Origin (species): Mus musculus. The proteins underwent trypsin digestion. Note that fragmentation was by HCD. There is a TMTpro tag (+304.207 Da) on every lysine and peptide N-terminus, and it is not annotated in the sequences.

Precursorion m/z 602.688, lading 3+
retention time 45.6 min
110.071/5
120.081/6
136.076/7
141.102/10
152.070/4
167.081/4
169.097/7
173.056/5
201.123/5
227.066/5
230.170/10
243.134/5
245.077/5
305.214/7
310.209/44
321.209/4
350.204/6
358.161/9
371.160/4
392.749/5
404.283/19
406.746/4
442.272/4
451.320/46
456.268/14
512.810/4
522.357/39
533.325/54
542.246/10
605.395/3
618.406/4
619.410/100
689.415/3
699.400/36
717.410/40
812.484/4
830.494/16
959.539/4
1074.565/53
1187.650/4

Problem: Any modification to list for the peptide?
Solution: The answer is no.

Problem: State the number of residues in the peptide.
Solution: The peptide has 11 residues.

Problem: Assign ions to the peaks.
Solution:
ion	m/z
y1 +K	451.320
y2 +A	522.357
y3 +P	619.410
y3(2+)	310.209
b1 +V	404.283
b2 +E	533.325
b4 +PS	717.410
b5 +L	830.494
b6 +E	959.539
b7 +D	1074.565
b8 +L	1187.650
b4-H2O	699.400
b5-H2O	812.484
a4	689.415
int. PA-CO	141.102
int. PA	169.097
int. SL	201.123
int. ED-H2O	227.066
int. LE	243.134
int. ED	245.077
int. LED	358.161
int. PSLED	542.246
whole tag	305.214

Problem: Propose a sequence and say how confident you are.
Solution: VEPSLEDLPAK (0.99)